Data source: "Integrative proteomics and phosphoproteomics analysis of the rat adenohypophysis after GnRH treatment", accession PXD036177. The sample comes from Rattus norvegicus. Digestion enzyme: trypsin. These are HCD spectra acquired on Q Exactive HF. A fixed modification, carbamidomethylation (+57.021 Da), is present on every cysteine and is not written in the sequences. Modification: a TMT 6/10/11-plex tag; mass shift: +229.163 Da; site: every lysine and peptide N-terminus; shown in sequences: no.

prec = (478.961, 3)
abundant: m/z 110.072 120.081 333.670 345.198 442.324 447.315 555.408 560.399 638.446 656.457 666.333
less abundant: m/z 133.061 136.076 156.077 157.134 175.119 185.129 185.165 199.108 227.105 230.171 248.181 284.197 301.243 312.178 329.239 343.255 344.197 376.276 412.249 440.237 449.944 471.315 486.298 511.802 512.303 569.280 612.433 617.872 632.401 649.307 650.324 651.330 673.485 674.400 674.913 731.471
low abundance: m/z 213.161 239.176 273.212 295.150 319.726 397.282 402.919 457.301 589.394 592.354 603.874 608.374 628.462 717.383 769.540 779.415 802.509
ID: VLLTLPEQHR
Posterior probability: 99%
PTMs: only the fixed ones
Chemical formula: C62[13C]4H112N17[15N]O17
Source protein: Zinc finger FYVE domain-containing protein 26 (Zfyve26, D4A8G9)
Residues: 1656-1665
Observed mass: 1433.861 Da
Residues the ladder does not order: none
Peak assignments:
  110.072 Imm-H
  175.119 y1
  199.108 internal-PE-28
  227.105 internal-PE
  230.171 tag ion
  295.150 y2-17
  301.243 a1
  312.178 y2
  329.239 b1
  333.670 y5^2+
  440.237 y3
  442.324 b2
  555.408 b3
  569.280 y4
  628.462 a4
  638.446 b4-18
  649.307 y5-17
  656.457 b4
  666.333 y5
  769.540 b5
  779.415 y6